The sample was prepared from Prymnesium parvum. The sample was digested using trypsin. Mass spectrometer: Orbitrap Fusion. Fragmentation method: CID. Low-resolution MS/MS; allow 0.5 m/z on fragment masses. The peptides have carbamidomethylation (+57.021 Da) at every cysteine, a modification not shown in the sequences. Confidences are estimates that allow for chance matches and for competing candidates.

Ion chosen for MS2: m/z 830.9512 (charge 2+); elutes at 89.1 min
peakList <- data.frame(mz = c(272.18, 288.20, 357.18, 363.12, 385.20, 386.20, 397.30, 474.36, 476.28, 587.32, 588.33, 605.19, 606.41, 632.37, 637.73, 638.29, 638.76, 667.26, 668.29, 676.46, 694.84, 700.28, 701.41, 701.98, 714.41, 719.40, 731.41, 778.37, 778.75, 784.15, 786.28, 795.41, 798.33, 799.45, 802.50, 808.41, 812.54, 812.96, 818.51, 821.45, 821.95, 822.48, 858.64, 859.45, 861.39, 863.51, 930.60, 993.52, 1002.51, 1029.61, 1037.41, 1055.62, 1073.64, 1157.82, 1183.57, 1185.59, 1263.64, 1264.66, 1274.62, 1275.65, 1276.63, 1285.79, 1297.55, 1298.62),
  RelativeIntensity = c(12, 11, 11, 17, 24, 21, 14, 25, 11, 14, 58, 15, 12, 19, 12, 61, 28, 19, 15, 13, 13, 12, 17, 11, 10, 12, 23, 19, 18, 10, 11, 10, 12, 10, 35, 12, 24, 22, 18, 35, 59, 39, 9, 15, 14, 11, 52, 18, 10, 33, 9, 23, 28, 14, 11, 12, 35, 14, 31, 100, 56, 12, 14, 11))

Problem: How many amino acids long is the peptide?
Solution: Peptide length = 14 residues.

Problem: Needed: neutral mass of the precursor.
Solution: 1659.888 Da. Working: subtract the proton mass 1.00728 from the m/z, then multiply by 2.

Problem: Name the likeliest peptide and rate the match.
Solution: FVEQQVQTLNSVLR
ID confidence: very high, 99%

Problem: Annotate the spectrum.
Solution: y(2) 288.20 | y(4) 474.36 | a(4) 476.28 | y(5) 588.33 | b(5) 632.37 | y(6) 701.41 | b(6)-NH3 714.41 | b(6) 731.41 | y(7) 802.50 | prec-H2O 2+ 821.95 | b(7) 859.45 | y(8) 930.60 | y(9) 1029.61 | b(9)-H2O 1055.62 | b(9) 1073.64 | y(10) 1157.82 | b(11) 1274.62 | y(11) 1285.79

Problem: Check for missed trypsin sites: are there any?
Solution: No, none.

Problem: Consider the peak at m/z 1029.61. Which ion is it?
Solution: m/z 1029.61 is due to y(9), that is, the last 9 residues (VQTLNSVLR), charge 1+.

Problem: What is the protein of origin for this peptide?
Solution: Ubiquinone biosynthesis protein (AB1Y20_015443, A0AB34K079), residues 231 to 244.